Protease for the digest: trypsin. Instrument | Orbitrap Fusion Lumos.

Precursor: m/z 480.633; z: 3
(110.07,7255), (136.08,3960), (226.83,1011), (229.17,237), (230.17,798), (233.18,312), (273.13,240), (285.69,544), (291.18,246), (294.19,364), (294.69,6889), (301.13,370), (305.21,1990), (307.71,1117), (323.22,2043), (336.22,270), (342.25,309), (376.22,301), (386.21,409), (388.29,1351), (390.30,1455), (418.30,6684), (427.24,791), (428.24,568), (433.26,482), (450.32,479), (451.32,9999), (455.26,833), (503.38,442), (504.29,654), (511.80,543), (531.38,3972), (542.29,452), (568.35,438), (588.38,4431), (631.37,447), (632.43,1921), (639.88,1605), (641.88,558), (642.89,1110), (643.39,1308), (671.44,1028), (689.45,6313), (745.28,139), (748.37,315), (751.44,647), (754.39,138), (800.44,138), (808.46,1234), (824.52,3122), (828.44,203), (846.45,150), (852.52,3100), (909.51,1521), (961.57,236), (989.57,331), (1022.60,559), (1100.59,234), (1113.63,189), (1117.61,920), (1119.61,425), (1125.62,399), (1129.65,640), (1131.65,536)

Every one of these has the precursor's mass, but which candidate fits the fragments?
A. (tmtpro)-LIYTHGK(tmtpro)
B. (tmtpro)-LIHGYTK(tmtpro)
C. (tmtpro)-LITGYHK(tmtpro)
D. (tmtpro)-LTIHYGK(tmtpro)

Chosen: C ((tmtpro)-LITGYHK(tmtpro)). Matched b and y ions by option: 8 for A, 8 for B, 16 for C and 7 for D.

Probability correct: 99%
Matched peaks: 451.32 is y1 +K(tmtpro); 588.38 is y2 +H; 294.69 is y2^2+; 751.44 is y3 +Y; 376.22 is y3^2+; 808.46 is y4 +G; 909.51 is y5 +T; 455.26 is y5^2+; 1022.60 is y6 +I; 511.80 is y6^2+; 418.30 is b1 +(tmtpro)-L; 531.38 is b2 +I; 632.43 is b3 +T; 689.45 is b4 +G; 852.52 is b5 +Y; 989.57 is b6 +H; 671.44 is b4-18; 390.30 is a1; 503.38 is a2; 824.52 is a5; 961.57 is a6; 273.13 is int. YH-28; 301.13 is int. YH; 110.07 is H immonium; 136.08 is Y immonium; 305.21 is cleaved tag